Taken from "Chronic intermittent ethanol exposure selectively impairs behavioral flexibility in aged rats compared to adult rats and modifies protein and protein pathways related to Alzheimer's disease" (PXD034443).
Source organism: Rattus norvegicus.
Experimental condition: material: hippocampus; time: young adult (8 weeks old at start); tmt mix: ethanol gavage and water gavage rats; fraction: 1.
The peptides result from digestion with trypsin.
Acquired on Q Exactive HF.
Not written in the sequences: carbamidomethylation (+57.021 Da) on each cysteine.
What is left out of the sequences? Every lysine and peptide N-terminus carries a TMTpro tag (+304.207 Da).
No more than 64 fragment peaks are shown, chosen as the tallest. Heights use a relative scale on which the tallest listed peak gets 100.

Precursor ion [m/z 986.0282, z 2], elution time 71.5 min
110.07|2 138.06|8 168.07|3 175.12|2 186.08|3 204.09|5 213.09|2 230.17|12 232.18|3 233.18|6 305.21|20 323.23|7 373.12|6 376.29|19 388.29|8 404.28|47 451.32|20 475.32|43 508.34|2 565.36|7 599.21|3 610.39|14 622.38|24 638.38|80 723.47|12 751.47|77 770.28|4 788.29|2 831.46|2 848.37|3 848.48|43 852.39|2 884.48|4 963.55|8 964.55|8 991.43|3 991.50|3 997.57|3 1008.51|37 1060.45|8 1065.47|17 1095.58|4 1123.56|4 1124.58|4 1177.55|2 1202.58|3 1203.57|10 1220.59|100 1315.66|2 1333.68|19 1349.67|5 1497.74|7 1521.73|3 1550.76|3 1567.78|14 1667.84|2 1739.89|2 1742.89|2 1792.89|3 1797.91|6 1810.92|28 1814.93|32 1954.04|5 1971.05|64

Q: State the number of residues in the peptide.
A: Residues: 12.

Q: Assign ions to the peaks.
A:
  213.09 internal-PD
  305.21 cleaved tag
  373.12 internal-PDC
  376.29 a1
  404.28 b1
  451.32 y1
  475.32 b2
  565.36 y2
  599.21 internal-PDCPE
  610.39 a3
  622.38 y3
  638.38 b3
  723.47 a4
  751.47 b4
  831.46 y5-NH3
  848.48 y5
  963.55 b6
  964.55 b6 M+1
  1008.51 y6
  1202.58 y8-H2O
  1203.57 y8-NH3
  1220.59 y8
  1315.66 y9-H2O
  1333.68 y9
  1349.67 b9
  1550.76 y11-NH3
  1567.78 y11
  1971.05 precursor

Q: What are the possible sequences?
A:
#1 VAYLPDCPEGNK, 99%

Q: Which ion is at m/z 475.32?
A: The m/z 475.32 peak is b2, meaning the first 2 residues (VA), charge 1+.

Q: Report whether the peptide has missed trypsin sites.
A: Missed cleavages: none.